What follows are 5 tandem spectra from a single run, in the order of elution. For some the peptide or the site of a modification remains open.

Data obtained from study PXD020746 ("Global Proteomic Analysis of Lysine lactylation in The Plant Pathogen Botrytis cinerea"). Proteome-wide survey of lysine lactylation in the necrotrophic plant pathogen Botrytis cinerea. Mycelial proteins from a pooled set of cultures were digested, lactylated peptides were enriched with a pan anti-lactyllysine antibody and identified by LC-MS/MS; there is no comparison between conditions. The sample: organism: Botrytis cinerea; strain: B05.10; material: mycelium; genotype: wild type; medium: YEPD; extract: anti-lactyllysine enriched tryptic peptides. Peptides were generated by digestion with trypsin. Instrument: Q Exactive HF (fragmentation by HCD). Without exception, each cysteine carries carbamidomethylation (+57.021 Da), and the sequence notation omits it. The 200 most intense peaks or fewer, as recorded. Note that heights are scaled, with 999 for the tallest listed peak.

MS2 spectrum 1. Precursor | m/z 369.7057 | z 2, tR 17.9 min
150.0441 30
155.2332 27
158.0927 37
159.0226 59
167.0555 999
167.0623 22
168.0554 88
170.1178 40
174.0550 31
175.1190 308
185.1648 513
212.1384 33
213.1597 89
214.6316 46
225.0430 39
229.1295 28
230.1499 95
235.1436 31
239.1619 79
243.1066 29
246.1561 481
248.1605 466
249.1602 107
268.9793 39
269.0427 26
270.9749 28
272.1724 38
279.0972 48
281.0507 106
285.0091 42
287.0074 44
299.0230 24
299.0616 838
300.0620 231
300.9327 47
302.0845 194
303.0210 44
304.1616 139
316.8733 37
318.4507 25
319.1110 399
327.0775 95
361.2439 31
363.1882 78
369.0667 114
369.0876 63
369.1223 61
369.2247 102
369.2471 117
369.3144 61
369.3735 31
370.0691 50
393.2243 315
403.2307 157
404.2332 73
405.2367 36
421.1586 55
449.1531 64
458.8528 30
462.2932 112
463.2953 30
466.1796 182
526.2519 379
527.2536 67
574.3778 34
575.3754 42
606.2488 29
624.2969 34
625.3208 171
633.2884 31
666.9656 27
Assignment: unknown

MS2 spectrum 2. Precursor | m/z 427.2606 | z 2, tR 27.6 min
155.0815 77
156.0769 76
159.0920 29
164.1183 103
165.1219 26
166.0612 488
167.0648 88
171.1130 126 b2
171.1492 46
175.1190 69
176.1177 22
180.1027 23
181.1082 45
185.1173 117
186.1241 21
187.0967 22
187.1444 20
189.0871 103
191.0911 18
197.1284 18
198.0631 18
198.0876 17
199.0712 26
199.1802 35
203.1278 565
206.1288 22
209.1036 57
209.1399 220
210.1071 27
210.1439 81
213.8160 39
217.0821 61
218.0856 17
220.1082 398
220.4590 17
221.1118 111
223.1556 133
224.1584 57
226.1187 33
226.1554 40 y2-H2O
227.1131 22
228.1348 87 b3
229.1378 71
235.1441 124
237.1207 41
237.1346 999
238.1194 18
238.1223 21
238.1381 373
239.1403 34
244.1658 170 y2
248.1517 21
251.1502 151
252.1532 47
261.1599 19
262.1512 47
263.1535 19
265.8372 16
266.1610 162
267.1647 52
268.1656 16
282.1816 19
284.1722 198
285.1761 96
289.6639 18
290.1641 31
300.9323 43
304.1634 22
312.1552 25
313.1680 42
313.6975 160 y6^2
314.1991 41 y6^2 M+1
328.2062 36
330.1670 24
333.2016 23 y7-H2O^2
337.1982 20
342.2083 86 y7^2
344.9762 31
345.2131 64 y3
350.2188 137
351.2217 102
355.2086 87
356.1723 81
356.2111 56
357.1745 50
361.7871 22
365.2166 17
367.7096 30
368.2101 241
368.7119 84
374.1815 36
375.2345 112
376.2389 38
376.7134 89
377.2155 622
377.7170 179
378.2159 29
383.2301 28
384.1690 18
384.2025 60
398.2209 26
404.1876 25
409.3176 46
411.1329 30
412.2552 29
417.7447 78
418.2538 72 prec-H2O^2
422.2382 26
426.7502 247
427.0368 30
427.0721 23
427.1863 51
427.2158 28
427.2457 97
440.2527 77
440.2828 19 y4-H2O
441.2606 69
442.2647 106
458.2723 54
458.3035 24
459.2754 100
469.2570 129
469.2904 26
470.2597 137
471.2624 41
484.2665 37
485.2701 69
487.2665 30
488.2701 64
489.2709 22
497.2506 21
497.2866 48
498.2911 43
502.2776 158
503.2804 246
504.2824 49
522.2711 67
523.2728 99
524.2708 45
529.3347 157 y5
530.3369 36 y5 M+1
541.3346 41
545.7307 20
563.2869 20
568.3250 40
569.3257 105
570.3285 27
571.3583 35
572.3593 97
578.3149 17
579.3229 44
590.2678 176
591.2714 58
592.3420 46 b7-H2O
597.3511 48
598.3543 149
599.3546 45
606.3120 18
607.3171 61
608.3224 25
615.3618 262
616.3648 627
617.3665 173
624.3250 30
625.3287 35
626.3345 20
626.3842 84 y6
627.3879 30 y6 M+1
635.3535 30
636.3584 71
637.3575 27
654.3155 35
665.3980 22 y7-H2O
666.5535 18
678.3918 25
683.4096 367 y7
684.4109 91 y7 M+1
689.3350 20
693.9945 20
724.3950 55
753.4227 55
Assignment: GLGPALTPK
Probability: 0.55

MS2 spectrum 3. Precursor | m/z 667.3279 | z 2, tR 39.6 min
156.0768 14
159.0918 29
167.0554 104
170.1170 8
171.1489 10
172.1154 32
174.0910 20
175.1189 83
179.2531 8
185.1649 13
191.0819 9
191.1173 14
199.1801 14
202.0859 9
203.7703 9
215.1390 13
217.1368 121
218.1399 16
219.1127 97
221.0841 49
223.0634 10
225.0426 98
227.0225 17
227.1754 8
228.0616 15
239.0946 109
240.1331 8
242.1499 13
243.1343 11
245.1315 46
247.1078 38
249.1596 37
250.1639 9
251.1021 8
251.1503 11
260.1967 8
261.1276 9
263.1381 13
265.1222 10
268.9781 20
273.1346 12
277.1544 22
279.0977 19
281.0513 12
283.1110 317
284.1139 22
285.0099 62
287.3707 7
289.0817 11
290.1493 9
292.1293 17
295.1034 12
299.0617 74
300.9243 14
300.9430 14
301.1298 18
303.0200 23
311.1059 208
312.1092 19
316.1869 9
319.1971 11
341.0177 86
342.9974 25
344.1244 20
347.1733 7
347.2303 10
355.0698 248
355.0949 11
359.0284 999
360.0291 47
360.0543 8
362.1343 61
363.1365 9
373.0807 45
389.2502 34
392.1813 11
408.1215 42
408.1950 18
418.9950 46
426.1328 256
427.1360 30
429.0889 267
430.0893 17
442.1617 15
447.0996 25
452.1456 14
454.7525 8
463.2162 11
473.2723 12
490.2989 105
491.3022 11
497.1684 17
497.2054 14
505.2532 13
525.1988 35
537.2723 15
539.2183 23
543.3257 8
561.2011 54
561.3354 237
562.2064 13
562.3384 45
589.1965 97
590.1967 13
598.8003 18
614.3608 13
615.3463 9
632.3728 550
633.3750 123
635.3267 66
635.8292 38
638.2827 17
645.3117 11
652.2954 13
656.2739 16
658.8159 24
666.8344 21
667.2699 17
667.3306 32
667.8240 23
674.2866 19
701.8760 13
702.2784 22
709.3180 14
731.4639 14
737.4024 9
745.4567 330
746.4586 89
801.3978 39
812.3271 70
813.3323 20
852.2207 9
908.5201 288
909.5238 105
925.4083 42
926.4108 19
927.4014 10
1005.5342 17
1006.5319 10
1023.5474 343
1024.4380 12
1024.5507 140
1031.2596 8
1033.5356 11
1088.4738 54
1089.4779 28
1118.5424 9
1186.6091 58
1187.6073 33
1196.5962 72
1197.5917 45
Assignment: no reliable match

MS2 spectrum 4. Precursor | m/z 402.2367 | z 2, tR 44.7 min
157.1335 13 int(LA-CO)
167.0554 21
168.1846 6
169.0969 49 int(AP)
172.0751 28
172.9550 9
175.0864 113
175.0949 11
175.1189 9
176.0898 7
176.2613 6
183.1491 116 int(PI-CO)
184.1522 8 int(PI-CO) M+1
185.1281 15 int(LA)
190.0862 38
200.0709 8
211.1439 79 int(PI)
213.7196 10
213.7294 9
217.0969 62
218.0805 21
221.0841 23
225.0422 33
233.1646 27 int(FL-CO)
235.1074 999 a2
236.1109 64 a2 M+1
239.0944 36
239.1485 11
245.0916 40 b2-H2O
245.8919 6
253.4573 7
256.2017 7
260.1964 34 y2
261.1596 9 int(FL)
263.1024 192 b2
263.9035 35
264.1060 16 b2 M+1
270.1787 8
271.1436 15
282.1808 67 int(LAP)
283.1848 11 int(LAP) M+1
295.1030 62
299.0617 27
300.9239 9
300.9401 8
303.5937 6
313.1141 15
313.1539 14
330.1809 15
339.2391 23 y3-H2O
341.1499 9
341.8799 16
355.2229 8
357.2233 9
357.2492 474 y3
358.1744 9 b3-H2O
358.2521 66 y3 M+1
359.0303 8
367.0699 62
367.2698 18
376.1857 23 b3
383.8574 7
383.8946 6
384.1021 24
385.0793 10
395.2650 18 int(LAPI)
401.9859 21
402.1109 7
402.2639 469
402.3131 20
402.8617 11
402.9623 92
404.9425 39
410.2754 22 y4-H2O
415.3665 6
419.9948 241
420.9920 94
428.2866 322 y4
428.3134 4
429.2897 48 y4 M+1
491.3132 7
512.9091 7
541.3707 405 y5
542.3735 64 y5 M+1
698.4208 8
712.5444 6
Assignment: DFLAPIK
Probability: 0.55

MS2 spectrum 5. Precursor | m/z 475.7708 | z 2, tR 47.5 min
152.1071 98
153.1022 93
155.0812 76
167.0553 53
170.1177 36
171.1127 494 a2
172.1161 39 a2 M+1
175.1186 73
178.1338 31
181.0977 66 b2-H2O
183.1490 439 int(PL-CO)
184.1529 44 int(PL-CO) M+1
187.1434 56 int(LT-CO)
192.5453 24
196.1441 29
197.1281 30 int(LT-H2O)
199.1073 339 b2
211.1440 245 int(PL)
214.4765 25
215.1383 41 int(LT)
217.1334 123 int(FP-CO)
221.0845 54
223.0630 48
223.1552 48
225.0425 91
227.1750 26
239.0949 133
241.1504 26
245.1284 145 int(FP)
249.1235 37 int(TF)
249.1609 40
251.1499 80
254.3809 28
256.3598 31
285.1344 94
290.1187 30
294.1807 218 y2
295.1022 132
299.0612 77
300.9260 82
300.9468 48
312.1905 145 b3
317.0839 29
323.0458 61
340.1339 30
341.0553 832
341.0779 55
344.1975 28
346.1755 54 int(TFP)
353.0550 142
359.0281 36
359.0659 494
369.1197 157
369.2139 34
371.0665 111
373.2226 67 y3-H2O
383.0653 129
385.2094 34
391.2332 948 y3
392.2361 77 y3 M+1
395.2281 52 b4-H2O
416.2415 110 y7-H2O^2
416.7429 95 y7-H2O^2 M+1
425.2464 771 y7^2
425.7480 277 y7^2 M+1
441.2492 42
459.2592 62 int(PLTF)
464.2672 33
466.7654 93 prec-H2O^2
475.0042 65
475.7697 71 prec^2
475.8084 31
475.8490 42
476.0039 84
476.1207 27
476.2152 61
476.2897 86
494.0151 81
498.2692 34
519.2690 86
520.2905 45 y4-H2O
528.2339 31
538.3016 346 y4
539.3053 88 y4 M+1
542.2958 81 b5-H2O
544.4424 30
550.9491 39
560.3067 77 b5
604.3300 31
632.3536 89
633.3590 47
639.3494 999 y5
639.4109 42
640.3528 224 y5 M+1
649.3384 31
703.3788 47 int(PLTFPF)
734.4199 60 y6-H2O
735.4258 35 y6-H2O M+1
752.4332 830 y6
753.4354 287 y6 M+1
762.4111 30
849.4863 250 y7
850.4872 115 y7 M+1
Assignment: TPLTFPFK
Probability: 0.95
Modifications: none